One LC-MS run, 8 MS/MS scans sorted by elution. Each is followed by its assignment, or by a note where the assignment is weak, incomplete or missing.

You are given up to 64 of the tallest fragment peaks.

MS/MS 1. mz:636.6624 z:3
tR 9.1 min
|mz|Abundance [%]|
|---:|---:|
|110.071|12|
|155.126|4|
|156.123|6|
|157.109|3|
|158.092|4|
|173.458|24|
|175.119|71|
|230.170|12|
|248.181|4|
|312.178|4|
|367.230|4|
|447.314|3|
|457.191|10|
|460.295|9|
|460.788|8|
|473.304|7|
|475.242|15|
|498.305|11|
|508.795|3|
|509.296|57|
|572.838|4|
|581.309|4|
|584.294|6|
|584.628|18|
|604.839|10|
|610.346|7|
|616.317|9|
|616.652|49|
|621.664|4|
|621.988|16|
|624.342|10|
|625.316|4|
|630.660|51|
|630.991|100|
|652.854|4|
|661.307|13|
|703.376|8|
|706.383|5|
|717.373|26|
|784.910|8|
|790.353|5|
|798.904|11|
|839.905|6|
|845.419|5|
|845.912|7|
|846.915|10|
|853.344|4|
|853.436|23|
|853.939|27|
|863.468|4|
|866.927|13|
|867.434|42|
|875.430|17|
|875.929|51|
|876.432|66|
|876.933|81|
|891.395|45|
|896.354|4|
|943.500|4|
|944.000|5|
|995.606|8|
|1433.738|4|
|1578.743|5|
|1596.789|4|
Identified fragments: 175.12 y1 +R, 312.18 y2 +H, 475.24 y3 +Y, 661.31 y5 +GE, 790.35 y6 +E, 891.40 y7 +T, 367.23 b1 +[TMT6plex]-H, 509.30 b5(2+), 624.34 b7(2+) +TE, 652.85 b8(2+) +G, 1433.74 b9 +E, 717.37 b9(2+), 798.90 b10(2+) +Y, 867.43 b11(2+) +H, 157.11 y1-H2O, 158.09 y1-NH3, 630.66 parent-H2O(3+), 630.99 parent-NH3(3+), 110.07 H immonium, 230.17 intact tag
Top hit: [TMT6plex]-HK[TMT6plex]VGDTEGEYHR, carrying a sodium ion in place of a proton (+21.982 Da) at an undetermined site
Confidence: probable

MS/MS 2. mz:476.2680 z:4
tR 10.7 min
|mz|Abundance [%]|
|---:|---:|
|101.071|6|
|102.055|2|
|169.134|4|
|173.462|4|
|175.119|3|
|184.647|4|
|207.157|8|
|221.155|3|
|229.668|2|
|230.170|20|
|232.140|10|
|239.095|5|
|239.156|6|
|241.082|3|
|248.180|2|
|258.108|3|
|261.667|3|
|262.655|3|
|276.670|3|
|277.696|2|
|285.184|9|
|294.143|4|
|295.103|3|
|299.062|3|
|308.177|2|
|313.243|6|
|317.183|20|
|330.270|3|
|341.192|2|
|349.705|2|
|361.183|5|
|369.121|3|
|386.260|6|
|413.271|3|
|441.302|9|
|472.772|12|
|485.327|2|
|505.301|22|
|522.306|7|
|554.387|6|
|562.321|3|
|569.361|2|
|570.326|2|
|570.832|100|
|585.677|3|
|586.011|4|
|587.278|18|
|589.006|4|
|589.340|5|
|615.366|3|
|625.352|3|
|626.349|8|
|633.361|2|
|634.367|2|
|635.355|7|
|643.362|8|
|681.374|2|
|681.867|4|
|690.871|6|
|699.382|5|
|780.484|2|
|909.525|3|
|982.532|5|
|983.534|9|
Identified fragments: 175.12 y1 +R, 232.14 y2 +G, 361.18 y3 +E, 587.28 y5 +PE, 294.14 y5(2+), 472.77 y6(2+) +K[TMT6plex], 522.31 y7(2+) +V, 570.83 y8(2+) +P, 635.36 y9(2+) +E, 699.38 y10(2+) +Q, 585.68 y11(3+) +K[TMT6plex], 505.30 b2 +M[Oxidation]K[TMT6plex], 633.36 b3 +Q, 317.18 b3(2+), 562.32 y8-NH3(2+), 626.35 y9-H2O(2+), 690.87 y10-NH3(2+), 441.30 b2-CH4SO, 569.36 b3-CH4SO, 308.18 b3-H2O(2+), 258.11 internal QE, 554.39 internal PVK[TMT6plex], 615.37 internal K[TMT6plex]QE, 780.48 internal PVK[TMT6plex]PE, 909.53 internal PVK[TMT6plex]PEE, 101.07 Q immonium, 102.06 E immonium, 230.17 intact tag, 586.01 y11(3+) 13C
Top hit: M[Oxidation]K[TMT6plex]QEPVK[TMT6plex]PEEGR
Confidence: confident
Modified residues: oxidation on M1, a TMT 6/10/11-plex tag on K2 and a TMT 6/10/11-plex tag on K7
Chemical formula: C76[13C]8H142N20[15N]2O25S
Mass error: -0.9 ppm
Share of listed intensity explained: 68%

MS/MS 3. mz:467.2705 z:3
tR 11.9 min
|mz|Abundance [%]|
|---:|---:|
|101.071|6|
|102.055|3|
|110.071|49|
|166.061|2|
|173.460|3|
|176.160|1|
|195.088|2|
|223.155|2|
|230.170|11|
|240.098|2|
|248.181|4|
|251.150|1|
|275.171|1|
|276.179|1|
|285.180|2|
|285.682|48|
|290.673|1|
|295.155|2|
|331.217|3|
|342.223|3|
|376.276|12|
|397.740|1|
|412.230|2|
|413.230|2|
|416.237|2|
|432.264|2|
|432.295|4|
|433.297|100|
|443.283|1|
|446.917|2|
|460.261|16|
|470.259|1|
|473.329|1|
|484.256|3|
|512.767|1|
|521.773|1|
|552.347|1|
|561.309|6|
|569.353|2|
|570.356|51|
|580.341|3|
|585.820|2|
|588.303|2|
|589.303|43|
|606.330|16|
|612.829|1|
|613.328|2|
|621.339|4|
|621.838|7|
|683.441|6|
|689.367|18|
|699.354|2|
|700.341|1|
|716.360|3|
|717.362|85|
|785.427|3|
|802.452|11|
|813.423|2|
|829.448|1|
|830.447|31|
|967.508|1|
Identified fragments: 376.28 y1 +K[TMT6plex], 433.30 y2 +G, 570.36 y3 +H, 285.68 y3(2+), 683.44 y4 +I, 342.22 y4(2+), 331.22 b1 +[TMT6plex]-T, 460.26 b2 +E, 589.30 b3 +E, 717.36 b4 +Q, 830.45 b5 +I, 967.51 b6 +H, 484.26 b6(2+), 512.77 b7(2+) +G, 552.35 y3-H2O, 397.74 y5-NH3(2+), 699.35 b4-H2O, 700.34 b4-NH3, 813.42 b5-NH3, 432.26 a2, 561.31 a3, 689.37 a4, 802.45 a5, 195.09 internal HG, 223.16 internal IH-CO, 251.15 internal IH, 101.07 Q immonium, 102.06 E immonium, 110.07 H immonium, 230.17 intact tag
Top hit: [TMT6plex]-TEEQIHGK[TMT6plex]
Confidence: confident
Modified residues: a TMT 6/10/11-plex tag on the N-terminus and a TMT 6/10/11-plex tag on K8
Chemical formula: C55[13C]8H104N14[15N]2O19
Mass error: +1.7 ppm
Share of listed intensity explained: 86%

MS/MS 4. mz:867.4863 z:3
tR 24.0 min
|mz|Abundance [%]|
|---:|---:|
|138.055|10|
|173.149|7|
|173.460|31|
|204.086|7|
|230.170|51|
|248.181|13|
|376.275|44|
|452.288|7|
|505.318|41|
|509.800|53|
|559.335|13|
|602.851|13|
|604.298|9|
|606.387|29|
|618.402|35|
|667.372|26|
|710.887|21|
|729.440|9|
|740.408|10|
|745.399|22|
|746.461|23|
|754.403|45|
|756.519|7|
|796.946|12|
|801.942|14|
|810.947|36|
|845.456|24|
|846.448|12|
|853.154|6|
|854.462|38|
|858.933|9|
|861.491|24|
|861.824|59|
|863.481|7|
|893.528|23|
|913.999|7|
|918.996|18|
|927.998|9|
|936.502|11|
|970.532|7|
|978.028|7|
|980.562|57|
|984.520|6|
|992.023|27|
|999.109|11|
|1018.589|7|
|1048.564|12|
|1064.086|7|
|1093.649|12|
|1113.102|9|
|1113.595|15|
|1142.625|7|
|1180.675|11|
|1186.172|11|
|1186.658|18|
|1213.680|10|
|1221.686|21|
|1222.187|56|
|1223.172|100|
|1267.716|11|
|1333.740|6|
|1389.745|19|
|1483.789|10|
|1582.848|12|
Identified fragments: 376.28 y1 +K[TMT6plex], 505.32 y2 +E, 618.40 y3 +I, 746.46 y4 +Q, 893.53 y5 +F, 980.56 y6 +S, 1093.65 y7 +I, 1180.68 y8 +S, 1267.72 y9 +S, 1483.79 y11 +SQ[Deamidated], 1582.85 y12 +V, 1142.63 y16(2+), 452.29 b4(2+), 1018.59 b5 +D, 509.80 b5(2+), 559.34 b6(2+) +V, 602.85 b7(2+) +S, 1333.74 b8 +Q[Deamidated], 667.37 b8(2+), 710.89 b9(2+) +S, 754.40 b10(2+) +S, 810.95 b11(2+) +I, 854.46 b12(2+) +S, 928.00 b13(2+) +F, 992.02 b14(2+) +Q, 1048.56 b15(2+) +I, 729.44 y4-NH3, 745.40 b10-H2O(2+), 801.94 b11-H2O(2+), 845.46 b12-H2O(2+), 919.00 b13-H2O(2+), 230.17 intact tag
Top hit: [TMT6plex]-STQK[TMT6plex]DVSQ[Deamidated]SSISFQIEK[TMT6plex]
Confidence: confident
Modified residues: a TMT 6/10/11-plex tag on the N-terminus, a TMT 6/10/11-plex tag on K4, deamidation on Q8 and a TMT 6/10/11-plex tag on K17
Chemical formula: C105[13C]12H193N24[15N]3O38
Mass error: +2.2 ppm
Share of listed intensity explained: 57%

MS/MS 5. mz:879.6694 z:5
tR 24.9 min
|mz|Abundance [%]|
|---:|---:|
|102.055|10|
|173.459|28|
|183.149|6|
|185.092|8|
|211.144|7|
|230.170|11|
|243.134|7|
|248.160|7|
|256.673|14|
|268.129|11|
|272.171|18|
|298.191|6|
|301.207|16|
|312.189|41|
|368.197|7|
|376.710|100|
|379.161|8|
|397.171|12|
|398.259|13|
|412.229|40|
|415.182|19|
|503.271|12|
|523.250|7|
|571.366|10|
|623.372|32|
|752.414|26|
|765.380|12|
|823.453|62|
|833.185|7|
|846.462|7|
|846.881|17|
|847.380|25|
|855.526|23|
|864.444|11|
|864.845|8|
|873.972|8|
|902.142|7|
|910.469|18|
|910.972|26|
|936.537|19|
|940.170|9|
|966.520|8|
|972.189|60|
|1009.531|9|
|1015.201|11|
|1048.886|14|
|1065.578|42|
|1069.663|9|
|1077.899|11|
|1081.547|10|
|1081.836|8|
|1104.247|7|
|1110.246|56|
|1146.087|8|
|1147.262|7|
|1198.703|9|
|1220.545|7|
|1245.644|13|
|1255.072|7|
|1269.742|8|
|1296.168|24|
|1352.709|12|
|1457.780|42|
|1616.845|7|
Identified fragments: 272.17 y2 +PR, 855.53 y5 +PEK[TMT6plex], 1069.66 y7 +TL, 1198.70 y8 +E, 1269.74 y9 +A, 873.97 y13(2+), 1245.64 y19(2+), 1296.17 y20(2+) +T, 864.44 y20(3+), 1352.71 y21(2+) +L, 902.14 y21(3+), 1457.78 y23(2+) +PL, 972.19 y23(3+), 1015.20 y24(3+) +E, 1048.89 y25(3+) +T, 1077.90 y26(3+) +S, 1110.25 y27(3+) +P, 301.21 b1 +[TMT6plex]-A, 398.26 b2 +P, 623.37 b4 +PQ, 752.41 b5 +E, 823.45 b6 +A, 936.54 b7 +L, 1065.58 b8 +E, 183.15 internal PL-CO, 185.09 internal PS, 211.14 internal PL, 243.13 internal LE, 415.18 internal EPST, 523.25 internal PPQEA, 102.06 E immonium, 230.17 intact tag
Top hit: [TMT6plex]-APPQEALEPSTEPLLTTVEEREPENHAETLPEK[TMT6plex]PR as its M+1 isotope
Confidence: confident
Modified residues: a TMT 6/10/11-plex tag on the N-terminus and a TMT 6/10/11-plex tag on K33
Chemical formula: C186[13C]8H312N48[15N]2O65
Share of listed intensity explained: 55%

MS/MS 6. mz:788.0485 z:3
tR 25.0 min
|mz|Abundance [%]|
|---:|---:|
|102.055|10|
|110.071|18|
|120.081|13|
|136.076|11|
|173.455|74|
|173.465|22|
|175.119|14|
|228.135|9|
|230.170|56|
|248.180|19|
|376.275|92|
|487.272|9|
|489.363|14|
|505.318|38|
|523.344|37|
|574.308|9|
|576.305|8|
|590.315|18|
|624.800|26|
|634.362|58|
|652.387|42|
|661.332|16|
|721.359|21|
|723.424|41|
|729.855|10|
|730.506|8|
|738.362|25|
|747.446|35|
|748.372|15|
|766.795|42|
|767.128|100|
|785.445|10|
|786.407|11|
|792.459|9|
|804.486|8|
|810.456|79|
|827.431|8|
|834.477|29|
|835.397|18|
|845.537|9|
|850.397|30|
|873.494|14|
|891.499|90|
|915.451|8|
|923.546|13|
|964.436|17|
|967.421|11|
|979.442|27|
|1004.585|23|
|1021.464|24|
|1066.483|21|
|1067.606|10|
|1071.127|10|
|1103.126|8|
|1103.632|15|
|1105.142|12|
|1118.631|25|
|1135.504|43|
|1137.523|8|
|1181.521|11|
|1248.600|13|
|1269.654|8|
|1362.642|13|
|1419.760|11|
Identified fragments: 376.28 y1 +K[TMT6plex], 523.34 y2 +F, 652.39 y3 +E, 723.42 y4 +A, 810.46 y5 +S, 923.55 y6 +L, 590.32 b3 +[TMT6plex]-VM[Oxidation]N, 721.36 b4 +M, 850.40 b5 +E, 979.44 b6 +E, 1066.48 b7 +S, 786.41 b5-CH4SO, 915.45 b6-CH4SO, 102.06 E immonium, 120.08 F immonium, 230.17 intact tag
Top hit: [TMT6plex]-VM[Oxidation]NMEESNN[Deamidated]GSLSAEFK[TMT6plex]
Confidence: likely
Also possible: [TMT6plex]-VM[Oxidation]NMEESN[Deamidated]NGSLSAEFK[TMT6plex], unlikely

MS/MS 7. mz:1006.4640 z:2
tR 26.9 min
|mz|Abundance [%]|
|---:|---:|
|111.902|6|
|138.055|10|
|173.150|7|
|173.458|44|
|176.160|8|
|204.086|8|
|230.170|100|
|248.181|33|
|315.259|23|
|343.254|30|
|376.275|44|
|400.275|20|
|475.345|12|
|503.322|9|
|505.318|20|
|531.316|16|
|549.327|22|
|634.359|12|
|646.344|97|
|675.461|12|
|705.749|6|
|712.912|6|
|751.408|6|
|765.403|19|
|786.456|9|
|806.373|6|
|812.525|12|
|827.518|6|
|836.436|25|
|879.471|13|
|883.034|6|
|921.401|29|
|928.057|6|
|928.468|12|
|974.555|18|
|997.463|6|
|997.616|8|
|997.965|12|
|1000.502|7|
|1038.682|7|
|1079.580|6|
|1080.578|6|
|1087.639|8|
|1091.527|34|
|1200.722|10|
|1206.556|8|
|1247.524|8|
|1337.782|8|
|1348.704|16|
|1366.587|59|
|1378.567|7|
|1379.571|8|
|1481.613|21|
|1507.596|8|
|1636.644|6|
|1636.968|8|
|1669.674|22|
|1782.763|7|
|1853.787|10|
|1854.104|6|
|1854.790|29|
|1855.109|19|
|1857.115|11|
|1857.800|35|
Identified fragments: 376.28 y1 +K[TMT6plex], 505.32 y2 +E, 634.36 y3 +E, 765.40 y4 +M, 928.47 y5 +Y, 1091.53 y6 +Y, 1206.56 y7 +D, 1366.59 y8 +C[Carbamidomethyl], 1481.61 y9 +N[Deamidated], 1669.67 y11 +GM, 343.25 b1 +[TMT6plex]-I, 400.28 b2 +G, 531.32 b3 +M, 646.34 b4 +N[Deamidated], 806.37 b5 +C[Carbamidomethyl], 921.40 b6 +D, 1247.52 b8 +YY, 1378.57 b9 +M, 1636.64 b11 +EE, 315.26 a1, 503.32 a3, 997.46 parent-H2O(2+), 230.17 intact tag, 997.97 parent-H2O(2+) 13C, 1379.57 b9 13C
Top hit: [TMT6plex]-IGMN[Deamidated]C[Carbamidomethyl]DYYMEEK[TMT6plex]
Confidence: confident
Modified residues: a TMT 6/10/11-plex tag on the N-terminus, deamidation on N4, carbamidomethylation on C5 and a TMT 6/10/11-plex tag on K12
Chemical formula: C81[13C]8H136N16[15N]2O28S3
Mass error: -0.4 ppm
Share of listed intensity explained: 56%

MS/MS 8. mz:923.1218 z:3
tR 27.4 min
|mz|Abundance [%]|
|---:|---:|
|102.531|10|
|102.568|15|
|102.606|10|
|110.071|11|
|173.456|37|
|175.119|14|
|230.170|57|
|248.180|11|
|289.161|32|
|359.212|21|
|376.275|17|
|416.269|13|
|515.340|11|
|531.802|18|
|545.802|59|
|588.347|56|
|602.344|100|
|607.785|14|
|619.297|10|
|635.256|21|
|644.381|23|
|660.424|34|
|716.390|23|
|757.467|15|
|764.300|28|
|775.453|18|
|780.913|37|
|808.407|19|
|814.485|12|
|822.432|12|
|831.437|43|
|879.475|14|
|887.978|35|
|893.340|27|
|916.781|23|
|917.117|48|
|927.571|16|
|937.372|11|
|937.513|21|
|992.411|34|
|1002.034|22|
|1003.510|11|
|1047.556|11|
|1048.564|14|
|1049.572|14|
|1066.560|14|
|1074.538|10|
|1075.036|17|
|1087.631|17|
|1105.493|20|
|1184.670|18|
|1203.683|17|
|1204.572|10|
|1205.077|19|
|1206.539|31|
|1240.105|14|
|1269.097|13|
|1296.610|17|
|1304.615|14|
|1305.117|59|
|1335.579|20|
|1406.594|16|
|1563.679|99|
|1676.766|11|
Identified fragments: 175.12 y1 +R, 289.16 y2 +N, 635.26 y5 +C[Carbamidomethyl]GE, 764.30 y6 +E, 893.34 y7 +E, 992.41 y8 +V, 1105.49 y9 +L, 1206.54 y10 +T, 1335.58 y11 +E, 1563.68 y13 +PM, 1676.77 y14 +L, 1074.54 y16(2+) +NK[TMT6plex], 1204.57 y18(2+) +ME, 359.21 b1 +[TMT6plex]-E, 619.30 b3 +ME, 545.80 b5(2+) +NK[TMT6plex], 1203.68 b6 +L, 602.34 b6(2+), 716.39 b8(2+) +PM, 780.91 b9(2+) +E, 831.44 b10(2+) +T, 887.98 b11(2+) +L, 937.51 b12(2+) +V, 1002.03 b13(2+) +E, 1066.56 b14(2+) +E, 822.43 b10-H2O(2+), 916.78 parent-H2O(3+), 917.12 parent-NH3(3+), 230.17 intact tag, 1075.04 y16(2+) 13C, 1205.08 y18(2+) 13C
Top hit: [TMT6plex]-EMENK[TMT6plex]LPMETLVEEC[Carbamidomethyl]GENR as its M+1 isotope
Confidence: confident
Modified residues: a TMT 6/10/11-plex tag on the N-terminus, a TMT 6/10/11-plex tag on K5 and carbamidomethylation on C15
Chemical formula: C109[13C]8H194N28[15N]2O40S3
Share of listed intensity explained: 61%

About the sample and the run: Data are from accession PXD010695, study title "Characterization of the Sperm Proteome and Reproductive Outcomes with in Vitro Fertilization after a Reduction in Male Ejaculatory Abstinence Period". Biological source: Homo sapiens. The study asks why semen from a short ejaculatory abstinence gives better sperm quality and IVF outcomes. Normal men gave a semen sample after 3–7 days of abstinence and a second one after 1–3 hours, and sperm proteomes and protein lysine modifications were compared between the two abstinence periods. Conditions of this sample: material: sperm from semen; clinical group: normal. Peptides were produced with trypsin as the protease. The fragmentation method was HCD, and the measurements were made on Orbitrap Fusion.